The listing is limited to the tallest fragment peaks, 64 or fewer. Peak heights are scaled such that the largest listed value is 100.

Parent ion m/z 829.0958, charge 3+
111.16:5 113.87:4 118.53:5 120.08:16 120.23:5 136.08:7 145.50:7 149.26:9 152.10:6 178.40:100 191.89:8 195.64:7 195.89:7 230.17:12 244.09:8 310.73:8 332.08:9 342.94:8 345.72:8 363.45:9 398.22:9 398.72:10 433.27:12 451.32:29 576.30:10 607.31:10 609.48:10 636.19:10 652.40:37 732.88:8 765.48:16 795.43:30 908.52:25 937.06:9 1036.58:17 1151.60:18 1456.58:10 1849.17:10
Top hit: [TMTpro]-QTNFLQDMM[Oxidation]SGFLGGSK[TMTpro] (tentative, 50%); [TMTpro]-QTNFLQDM[Oxidation]MSGFLGGSK[TMTpro] (tentative, 50%)
Same sequence; the site is what is uncertain.
Organism: Saccharomyces cerevisiae
Observed mass: 2484.266 Da
Fragment assignments (best match): imm(F) 120.08 | b1 433.27 | y1 451.32 | y4 652.40 | y5 765.48 | b4 795.43 | b5 908.52 | b6 1036.58 | b7 1151.60

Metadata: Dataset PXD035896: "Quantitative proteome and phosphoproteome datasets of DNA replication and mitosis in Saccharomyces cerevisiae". Source organism: Saccharomyces cerevisiae. Experimental condition: strain: W303; material: cells; genotype: wild type; medium: YEPD (yeast extract, peptone, glucose); method: TMT isobaric labelling. Protein digestion was performed with trypsin. Fragmentation: HCD.